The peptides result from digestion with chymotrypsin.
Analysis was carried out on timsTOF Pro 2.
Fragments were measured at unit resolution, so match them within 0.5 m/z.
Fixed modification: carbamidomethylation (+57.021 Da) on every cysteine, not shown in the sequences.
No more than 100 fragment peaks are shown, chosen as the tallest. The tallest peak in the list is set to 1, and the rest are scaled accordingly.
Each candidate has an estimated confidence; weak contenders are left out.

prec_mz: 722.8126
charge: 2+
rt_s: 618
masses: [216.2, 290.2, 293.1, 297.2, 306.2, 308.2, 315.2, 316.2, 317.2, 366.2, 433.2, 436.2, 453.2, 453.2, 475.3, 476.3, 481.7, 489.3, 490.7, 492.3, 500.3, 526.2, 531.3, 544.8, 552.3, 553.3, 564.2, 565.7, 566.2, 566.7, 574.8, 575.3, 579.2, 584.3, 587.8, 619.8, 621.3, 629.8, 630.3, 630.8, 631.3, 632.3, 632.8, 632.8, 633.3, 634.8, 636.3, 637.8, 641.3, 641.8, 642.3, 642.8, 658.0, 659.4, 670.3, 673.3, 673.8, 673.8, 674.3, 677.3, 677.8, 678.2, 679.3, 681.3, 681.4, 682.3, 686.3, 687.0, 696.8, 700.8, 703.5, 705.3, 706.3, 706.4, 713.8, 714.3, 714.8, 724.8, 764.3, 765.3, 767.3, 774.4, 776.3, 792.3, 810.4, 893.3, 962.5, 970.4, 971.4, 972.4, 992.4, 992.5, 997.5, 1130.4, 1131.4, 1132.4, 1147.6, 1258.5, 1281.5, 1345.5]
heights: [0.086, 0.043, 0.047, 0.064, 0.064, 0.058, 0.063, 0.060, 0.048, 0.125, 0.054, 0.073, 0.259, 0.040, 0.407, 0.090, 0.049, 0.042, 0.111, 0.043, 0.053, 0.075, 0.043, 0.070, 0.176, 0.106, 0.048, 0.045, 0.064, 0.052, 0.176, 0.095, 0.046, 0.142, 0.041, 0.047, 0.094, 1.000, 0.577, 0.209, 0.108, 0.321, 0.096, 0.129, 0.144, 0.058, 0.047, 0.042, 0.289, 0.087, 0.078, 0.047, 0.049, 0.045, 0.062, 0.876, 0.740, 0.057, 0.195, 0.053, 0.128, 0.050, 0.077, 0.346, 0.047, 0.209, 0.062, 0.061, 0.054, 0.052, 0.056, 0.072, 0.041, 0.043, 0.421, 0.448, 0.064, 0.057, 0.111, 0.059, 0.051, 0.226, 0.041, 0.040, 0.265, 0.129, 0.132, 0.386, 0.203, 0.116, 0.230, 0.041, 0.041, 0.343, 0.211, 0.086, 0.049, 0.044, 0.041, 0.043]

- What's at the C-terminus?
  Y, that is, tyrosine.

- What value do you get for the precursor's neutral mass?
  Subtract 1.00728 from the m/z and multiply the result by 2: 1443.611 Da.

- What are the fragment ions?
  453.2 [y3 +RDY]; 552.3 [y4 +V]; 681.3 [y5 +E]; 810.4 [y6 +E]; 970.4 [y7 +C]; 1130.4 [y8 +C]; 1258.5 [y9 +K]; 629.8 [y9^2]; 1345.5 [y10 +S]; 673.3 [y10^2]; 315.2 [b3 +VSK]; 475.3 [b4 +C]; 764.3 [b6 +CE]; 893.3 [b7 +E]; 992.4 [b8 +V]; 574.8 [b9^2 +R]; 632.3 [b10^2 +D]; 436.2 [y3-NH3]; 792.3 [y6-H2O]; 713.8 [precursor-H2O^2]; 476.3 [b4 iso1]; 765.3 [b6 iso1]; 971.4 [y7 iso1]; 1131.4 [y8 iso1]

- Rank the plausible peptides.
  VSKCCEEVRDY - secure, 99%